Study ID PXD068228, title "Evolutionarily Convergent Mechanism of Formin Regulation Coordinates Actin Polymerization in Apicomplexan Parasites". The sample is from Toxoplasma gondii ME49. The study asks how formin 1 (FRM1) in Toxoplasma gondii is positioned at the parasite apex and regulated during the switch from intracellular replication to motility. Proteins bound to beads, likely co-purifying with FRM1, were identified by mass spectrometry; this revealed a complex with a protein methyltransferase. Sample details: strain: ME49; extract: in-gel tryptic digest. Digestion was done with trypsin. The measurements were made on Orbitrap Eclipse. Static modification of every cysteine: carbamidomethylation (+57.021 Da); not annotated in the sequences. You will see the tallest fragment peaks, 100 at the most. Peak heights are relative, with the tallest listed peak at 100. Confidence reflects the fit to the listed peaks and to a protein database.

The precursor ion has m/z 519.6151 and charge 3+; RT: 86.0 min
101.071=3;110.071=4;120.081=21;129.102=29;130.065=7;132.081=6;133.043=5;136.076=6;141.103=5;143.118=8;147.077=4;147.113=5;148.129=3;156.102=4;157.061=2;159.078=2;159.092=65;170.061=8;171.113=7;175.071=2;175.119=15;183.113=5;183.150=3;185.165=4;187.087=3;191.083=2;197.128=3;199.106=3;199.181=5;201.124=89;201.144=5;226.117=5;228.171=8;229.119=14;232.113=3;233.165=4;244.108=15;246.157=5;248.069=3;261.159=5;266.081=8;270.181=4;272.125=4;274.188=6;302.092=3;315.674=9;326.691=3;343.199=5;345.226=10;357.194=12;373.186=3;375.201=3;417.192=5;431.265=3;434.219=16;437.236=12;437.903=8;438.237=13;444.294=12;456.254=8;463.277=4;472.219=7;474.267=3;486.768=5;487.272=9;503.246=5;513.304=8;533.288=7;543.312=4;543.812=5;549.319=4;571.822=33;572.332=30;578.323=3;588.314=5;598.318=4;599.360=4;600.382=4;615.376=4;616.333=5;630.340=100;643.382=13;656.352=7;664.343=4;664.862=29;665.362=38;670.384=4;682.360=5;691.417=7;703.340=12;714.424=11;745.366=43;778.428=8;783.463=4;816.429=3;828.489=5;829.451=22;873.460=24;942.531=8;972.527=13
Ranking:
1. DLWGIVKDPVCVR [very high, 99%]
Precursor mass error: +3.5 ppm
From protein: ATP-dependent RNA helicase (TGME49_205540, S8GDR3)
Protein positions: 528-540
Order not fixed by the main ion series: D1-L2
Interpreted peaks: {"630.340": "y5", "201.124": "a2", "159.092": "Imm-W", "745.366": "y6", "665.362": "y11^2 M+1", "571.822": "y10^2", "664.862": "y11^2", "873.460": "y7", "434.219": "y3", "175.119": "y1", "244.108": "internal WG", "229.119": "b2", "972.527": "y8", "437.236": "y7^2", "357.194": "internal LWG", "315.674": "y5^2", "228.171": "internal VK", "143.118": "internal GI-28", "171.113": "internal GI", "472.219": "b4", "656.352": "y11-17^2", "533.288": "y4", "274.188": "y2", "133.043": "Imm-C(cam)", "343.199": "internal VKD", "486.768": "y8^2", "543.812": "y9^2 M+1", "417.192": "y3-17", "270.181": "internal GIV", "543.312": "y9^2", "197.128": "internal PV", "373.186": "y6^2"}